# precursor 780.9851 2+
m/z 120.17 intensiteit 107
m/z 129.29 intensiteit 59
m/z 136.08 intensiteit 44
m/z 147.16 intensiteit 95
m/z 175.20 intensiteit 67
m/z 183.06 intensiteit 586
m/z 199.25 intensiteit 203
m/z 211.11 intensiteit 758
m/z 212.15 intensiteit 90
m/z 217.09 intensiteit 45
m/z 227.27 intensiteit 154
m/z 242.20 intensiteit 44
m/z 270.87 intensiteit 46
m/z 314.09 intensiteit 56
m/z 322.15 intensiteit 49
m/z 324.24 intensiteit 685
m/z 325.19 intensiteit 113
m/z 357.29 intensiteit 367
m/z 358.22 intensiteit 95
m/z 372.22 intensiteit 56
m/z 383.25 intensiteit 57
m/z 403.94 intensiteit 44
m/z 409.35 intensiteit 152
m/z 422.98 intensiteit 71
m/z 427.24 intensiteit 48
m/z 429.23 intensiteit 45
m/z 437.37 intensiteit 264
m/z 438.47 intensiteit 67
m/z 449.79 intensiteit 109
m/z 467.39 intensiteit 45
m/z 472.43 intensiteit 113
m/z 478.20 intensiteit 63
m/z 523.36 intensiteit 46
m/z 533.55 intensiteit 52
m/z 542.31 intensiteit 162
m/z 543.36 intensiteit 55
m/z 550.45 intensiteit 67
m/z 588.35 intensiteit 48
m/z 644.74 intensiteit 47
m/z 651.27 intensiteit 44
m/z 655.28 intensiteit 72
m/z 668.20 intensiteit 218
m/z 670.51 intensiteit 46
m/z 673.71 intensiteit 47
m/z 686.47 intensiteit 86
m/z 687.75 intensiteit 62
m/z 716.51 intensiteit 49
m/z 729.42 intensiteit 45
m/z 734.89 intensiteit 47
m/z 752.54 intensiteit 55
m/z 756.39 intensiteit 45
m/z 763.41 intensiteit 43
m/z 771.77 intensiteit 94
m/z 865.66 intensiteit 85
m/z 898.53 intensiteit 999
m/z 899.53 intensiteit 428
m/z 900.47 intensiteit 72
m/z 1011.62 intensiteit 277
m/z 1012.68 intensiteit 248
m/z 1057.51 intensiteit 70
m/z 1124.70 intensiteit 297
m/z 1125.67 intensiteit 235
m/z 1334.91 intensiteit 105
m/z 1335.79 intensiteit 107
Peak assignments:
ion	m/z
y1 +K	147.16
y3 +PI	357.29
y4 +D	472.43
y6 +TL	686.47
y8 +PD	898.53
y8 2+	449.79
y9 +I	1011.62
y10 +I	1124.70
y12 +PI	1334.91
y12 2+	668.20
b2 +IL	227.27
b3 +P	324.24
b4 +I	437.37
b5 +I	550.45
y2-H2O	242.20
a2	199.25
a4	409.35
y3 13C	358.22
b4 13C	438.47
y8 13C	899.53
y10 13C	1125.67
y12 13C	1335.79
ID: ILPIIIPDTLDPIK
Conf.: 99%
Modifications: none; Formula: C75H129N15O20; Theoretical neutral mass: 1559.9538 Da; Precursor error: +1.2 ppm; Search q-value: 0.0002; Precursor neutral mass: 1559.956 Da

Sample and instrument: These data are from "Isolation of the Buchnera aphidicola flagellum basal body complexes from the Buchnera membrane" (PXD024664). This sample is of Buchnera aphidicola str. APS (Acyrthosiphon pisum) origin. The digestion used trypsin. These spectra were measured on Orbitrap Fusion. Low-resolution MS/MS; allow 0.5 m/z on fragment masses.